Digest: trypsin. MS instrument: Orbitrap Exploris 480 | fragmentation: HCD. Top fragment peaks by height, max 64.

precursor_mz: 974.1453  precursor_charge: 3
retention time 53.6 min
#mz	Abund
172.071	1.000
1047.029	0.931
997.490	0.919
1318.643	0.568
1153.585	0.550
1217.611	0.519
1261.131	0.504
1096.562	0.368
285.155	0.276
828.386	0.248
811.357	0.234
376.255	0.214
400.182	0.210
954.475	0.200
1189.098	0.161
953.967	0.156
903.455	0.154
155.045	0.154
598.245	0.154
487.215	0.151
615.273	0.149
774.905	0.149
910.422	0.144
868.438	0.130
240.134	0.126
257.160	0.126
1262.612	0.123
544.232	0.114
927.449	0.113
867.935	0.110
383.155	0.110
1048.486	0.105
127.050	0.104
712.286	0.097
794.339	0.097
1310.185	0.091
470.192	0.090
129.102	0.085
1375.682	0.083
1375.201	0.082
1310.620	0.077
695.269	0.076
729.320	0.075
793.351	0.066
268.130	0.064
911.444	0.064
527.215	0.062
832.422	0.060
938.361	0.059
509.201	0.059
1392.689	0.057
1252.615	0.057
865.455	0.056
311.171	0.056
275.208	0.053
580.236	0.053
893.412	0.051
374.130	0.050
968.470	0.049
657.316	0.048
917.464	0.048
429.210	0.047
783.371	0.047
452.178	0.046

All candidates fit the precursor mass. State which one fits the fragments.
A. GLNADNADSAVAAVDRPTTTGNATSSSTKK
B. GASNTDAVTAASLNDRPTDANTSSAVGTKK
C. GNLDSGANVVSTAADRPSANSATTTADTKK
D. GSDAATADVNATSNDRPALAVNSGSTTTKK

Selected: C, GNLDSGANVVSTAADRPSANSATTTADTKK. Matched b and y fragment ions: 5 for A, 2 for B, 27 for C and 2 for D.

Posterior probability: 99%
Matched peaks:
* 275.208 = y2
* 376.255 = y3
* 865.455 = y8
* 1392.689 = y14
* 774.905 = y15(2+)
* 832.422 = y16(2+)
* 867.935 = y17(2+)
* 903.455 = y18(2+)
* 953.967 = y19(2+)
* 997.490 = y20(2+)
* 1047.029 = y21(2+)
* 1096.562 = y22(2+)
* 1153.585 = y23(2+)
* 1189.098 = y24(2+)
* 1217.611 = y25(2+)
* 1261.131 = y26(2+)
* 1318.643 = y27(2+)
* 1375.201 = y28(2+)
* 172.071 = b2
* 285.155 = b3
* 400.182 = b4
* 487.215 = b5
* 544.232 = b6
* 615.273 = b7
* 729.320 = b8
* 828.386 = b9
* 927.449 = b10
* 129.102 = y1-H2O
* 1375.682 = y14-NH3
* 1252.615 = y26-NH3(2+)
* 155.045 = b2-NH3
* 268.130 = b3-NH3
* 383.155 = b4-NH3
* 470.192 = b5-NH3
* 527.215 = b6-NH3
* 598.245 = b7-NH3
* 712.286 = b8-NH3
* 811.357 = b9-NH3
* 910.422 = b10-NH3
* 257.160 = a3
* 968.470 = parent-NH3(3+)
* 868.438 = y17(2+)+i
* 954.475 = y19(2+)+i